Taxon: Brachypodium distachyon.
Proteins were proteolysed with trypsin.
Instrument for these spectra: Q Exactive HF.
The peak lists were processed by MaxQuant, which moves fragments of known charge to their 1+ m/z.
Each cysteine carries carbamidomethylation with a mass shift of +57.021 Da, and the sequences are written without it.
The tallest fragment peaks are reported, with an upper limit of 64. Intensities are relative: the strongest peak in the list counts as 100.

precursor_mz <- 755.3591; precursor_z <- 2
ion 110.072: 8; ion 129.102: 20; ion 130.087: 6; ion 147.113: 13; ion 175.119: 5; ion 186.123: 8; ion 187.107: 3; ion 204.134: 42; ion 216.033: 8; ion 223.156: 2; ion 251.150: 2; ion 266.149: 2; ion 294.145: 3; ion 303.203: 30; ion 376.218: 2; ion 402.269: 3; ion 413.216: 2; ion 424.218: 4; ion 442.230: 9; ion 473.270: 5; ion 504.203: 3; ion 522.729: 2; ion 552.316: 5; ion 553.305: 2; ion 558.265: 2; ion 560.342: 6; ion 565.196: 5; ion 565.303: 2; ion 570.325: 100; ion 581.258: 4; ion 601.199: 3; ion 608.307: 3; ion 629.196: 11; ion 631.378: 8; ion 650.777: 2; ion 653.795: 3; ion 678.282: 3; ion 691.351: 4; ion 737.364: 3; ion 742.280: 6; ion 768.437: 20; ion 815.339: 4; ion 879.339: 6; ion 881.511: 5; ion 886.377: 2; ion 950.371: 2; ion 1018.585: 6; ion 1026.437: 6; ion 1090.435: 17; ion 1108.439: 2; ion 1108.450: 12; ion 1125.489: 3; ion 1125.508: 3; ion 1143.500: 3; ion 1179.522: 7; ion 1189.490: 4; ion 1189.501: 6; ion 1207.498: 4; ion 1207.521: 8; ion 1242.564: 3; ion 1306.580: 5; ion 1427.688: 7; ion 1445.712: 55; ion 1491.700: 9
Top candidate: M(ox)S(fo)GGDHIHAGTVVGK
Est. probability: 75%
Could also be: (fo)-M(ox)SGGDHIHAGTVVGK, 15%
The site of the modification is ambiguous.
Annotated peaks, taking the likeliest candidate: 204.134 = y2, 303.203 = y3, 129.102 = y1-18, 768.437 = y8, 1090.435 = b11-18, 147.113 = y1, 1108.450 = b11, 629.196 = b6, 1207.521 = b12, 631.378 = y7, 110.072 = immonium H, 186.123 = y2-18, 1179.522 = a12, 560.342 = y6, 742.280 = b7, 1189.501 = b12-18, 1018.585 = y10, 130.087 = y1-17, 879.339 = b8, 881.511 = y9, 565.196 = b6-64, 1306.580 = b13, 815.339 = b8-64, 402.269 = y4, 187.107 = y2-17, 678.282 = b7-64, 601.199 = a6, 653.795 = b13^2, 504.203 = b10^2, 950.371 = b9, 886.377 = b9-64, 251.150 = internal-HI, 223.156 = internal-HI-28